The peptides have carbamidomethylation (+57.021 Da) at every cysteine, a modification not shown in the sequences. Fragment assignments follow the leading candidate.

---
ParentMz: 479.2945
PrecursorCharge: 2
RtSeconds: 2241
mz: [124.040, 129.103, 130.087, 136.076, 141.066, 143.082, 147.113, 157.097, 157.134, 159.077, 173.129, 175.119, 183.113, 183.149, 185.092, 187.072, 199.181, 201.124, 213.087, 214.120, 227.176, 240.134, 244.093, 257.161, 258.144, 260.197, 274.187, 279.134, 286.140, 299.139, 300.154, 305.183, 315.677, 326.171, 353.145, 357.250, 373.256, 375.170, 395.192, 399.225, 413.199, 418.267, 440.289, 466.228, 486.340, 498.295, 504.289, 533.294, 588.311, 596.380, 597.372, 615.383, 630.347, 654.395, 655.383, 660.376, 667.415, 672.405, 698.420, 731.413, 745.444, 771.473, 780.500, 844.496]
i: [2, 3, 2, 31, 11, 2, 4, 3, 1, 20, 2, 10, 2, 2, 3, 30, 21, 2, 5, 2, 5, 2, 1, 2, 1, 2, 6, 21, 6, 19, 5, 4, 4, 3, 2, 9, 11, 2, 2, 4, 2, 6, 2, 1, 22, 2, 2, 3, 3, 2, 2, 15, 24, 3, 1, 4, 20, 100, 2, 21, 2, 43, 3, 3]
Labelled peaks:
| m/z | ion |
|---|---|
| 129.10 | y1-H2O |
| 130.09 | y1-NH3 |
| 147.11 | y1 |
| 199.18 | a2 |
| 227.18 | b2 |
| 260.20 | y2 |
| 357.25 | y3 |
| 440.29 | y4-CH4SO |
| 504.29 | y4 |
| 596.38 | y6-CH4SO |
| 660.38 | y6 |
| 667.42 | y7-CH4SO |
| 731.41 | y7 |
| 780.50 | y8-CH4SO |
| 844.50 | y8 |
Putative peptide: IIAGVM(ox)PLK, highly likely
Modifications: oxidation on M6 | Monoisotopic mass: 956.5729 Da | Error: +1.6 ppm | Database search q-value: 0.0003
Likely co-fragmented peptide: GEVGELVVR [z=2] - y1 175.12, b2 187.07, y2 274.19, b3 286.14, y3 373.26, y4 486.34, y5 615.38, y6 672.41, y7 771.47

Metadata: The sample comes from Moorella thermoacetica ATCC 39073. Conditions of this sample: strain: ATCC 39073. The enzyme used for digestion was trypsin. Data were collected with HCD fragmentation on Orbitrap Fusion Lumos.